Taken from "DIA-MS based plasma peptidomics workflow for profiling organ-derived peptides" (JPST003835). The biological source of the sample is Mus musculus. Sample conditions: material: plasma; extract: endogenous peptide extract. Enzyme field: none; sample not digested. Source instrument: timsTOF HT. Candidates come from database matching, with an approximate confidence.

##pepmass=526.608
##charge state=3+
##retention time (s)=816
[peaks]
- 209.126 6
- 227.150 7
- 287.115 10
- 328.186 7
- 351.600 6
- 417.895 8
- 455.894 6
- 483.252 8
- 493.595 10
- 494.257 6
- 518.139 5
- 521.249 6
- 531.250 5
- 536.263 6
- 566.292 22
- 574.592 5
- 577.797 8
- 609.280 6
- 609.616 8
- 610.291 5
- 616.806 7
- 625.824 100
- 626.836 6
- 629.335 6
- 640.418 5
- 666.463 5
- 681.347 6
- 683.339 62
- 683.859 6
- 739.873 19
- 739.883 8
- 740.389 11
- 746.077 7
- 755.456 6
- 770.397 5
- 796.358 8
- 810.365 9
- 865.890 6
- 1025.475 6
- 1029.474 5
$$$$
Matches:
1. VLDPKSKEDDRYL: 99%
PTMs: none | Molecular formula: C69H112N18O24 | Calculated monoisotopic mass: 1576.8097 Da | Matched intensity: 54% | Bonds covered: 6 of 12 | Precursor neutral mass: 1576.802 Da | Stretches of unproven order: P4-K5, S6-K7, E8-D9, D10-L13
What each peak is:
625.82  y10++
683.34  y11++
566.29  y4
739.87  y12++
810.37  y6
328.19  b3
616.81  y10-H2O++
455.89  y11+++
1025.48  y8